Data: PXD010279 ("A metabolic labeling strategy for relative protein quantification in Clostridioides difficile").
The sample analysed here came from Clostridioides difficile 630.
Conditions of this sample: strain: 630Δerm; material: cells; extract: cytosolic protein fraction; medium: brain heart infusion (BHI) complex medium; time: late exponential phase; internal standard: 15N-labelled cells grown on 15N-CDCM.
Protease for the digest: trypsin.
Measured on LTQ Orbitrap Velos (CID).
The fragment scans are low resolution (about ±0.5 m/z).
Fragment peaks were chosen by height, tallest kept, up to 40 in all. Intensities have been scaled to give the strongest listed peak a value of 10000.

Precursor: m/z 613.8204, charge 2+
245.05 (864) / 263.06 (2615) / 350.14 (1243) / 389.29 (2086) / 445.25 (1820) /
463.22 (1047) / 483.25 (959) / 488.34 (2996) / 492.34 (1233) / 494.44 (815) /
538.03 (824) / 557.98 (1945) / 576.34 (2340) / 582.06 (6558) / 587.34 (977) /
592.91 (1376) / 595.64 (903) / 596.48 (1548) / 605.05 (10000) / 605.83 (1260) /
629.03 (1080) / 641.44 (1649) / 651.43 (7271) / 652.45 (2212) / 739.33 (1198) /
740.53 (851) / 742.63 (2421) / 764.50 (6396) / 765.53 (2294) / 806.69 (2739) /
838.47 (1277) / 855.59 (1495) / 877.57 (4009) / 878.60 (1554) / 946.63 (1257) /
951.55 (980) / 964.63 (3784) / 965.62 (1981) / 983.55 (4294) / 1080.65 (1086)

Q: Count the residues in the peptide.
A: The peptide has 10 residues.

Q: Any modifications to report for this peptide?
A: Yes. Modification list: oxidation on M1.

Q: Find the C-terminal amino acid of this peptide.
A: Residue: lysine (K).

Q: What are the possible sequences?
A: M(+15.99)DSLLYVIEK
Confidence: 99%

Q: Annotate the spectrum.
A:
- 245.05: b2-H2O
- 263.06: b2
- 350.14: b3
- 389.29: y3
- 445.25: b4-H2O
- 463.22: b4
- 488.34: y4
- 576.34: b5
- 605.05: precursor-H2O 2+
- 651.43: y5
- 652.45: y5 iso1
- 739.33: b6
- 764.50: y6
- 765.53: y6 iso1
- 838.47: b7
- 877.57: y7
- 878.60: y7 iso1
- 946.63: y8-H2O
- 951.55: b8
- 964.63: y8
- 965.62: y8 iso1
- 1080.65: b9

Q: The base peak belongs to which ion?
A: Ion: precursor-H2O 2+. m/z: 605.05. Corresponds to the whole peptide after loss of water.